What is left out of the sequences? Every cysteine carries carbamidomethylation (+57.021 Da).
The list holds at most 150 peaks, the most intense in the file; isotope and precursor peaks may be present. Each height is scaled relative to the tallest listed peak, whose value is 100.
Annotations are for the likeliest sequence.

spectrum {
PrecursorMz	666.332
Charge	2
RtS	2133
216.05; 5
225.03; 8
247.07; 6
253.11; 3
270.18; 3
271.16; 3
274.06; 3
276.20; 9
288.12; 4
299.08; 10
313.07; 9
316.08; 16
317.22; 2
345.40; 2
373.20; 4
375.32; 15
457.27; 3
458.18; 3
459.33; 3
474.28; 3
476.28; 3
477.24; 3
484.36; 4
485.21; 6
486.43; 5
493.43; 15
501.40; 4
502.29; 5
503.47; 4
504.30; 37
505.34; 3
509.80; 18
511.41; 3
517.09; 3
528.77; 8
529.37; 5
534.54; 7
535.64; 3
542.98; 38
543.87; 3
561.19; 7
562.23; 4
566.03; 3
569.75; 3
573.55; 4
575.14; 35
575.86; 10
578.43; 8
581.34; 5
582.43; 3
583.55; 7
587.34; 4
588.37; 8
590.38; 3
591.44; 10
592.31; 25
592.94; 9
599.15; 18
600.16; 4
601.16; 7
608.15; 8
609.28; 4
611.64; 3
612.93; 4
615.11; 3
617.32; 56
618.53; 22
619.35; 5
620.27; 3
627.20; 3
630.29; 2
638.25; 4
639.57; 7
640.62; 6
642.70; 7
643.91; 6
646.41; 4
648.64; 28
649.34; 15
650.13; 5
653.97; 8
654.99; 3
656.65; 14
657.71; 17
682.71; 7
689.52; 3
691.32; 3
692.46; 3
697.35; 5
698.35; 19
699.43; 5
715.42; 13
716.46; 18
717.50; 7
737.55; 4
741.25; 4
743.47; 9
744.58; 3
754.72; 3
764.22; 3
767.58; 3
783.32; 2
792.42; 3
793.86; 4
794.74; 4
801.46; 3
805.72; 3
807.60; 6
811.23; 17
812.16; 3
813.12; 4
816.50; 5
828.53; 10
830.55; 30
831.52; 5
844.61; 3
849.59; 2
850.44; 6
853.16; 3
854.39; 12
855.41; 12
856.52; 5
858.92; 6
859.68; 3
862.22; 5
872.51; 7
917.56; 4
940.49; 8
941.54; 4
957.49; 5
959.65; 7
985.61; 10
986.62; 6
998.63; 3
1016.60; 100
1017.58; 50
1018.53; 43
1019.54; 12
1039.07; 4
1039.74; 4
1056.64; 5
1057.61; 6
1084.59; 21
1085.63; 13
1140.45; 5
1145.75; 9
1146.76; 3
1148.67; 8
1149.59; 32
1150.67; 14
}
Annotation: 276.20 [y2], 288.12 [a2], 316.08 [b2], 373.20 [b3], 375.32 [y3], 502.29 [b4], 504.30 [y4], 505.34 [y4 M+1], 599.15 [b5-NH3], 600.16 [b5-NH3 M+1], 617.32 [y5], 697.35 [b6-H2O], 698.35 [b6-NH3 or y6-H2O], 715.42 [b6], 716.46 [y6], 717.50 [y6 M+1], 828.53 [b7], 830.55 [y7], 831.52 [y7 M+1], 957.49 [b8], 1016.60 [y9], 1017.58 [y9 M+1], 1056.64 [b9], 1145.75 [y10], 1146.76 [y10 M+1]
Shortlist:
1. WEGENVIEVTR (confident)
Calculated mass: 1330.6517 Da
Share of listed intensity explained: 33%
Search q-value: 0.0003
Organism: Bacillus subtilis
Precursor neutral mass: 1330.649 Da
Specificity: one end was not made by the enzyme

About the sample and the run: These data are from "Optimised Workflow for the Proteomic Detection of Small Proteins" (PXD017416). Species sampled: Bacillus subtilis subsp. subtilis str. 168. Sample conditions: strain: 168 trp+; material: cells (intracellular proteins); extract: Arg-C digest; method: LTQ Orbitrap Elite, CID. Dissociation method: CID. Fragment tolerance: 0.5 m/z.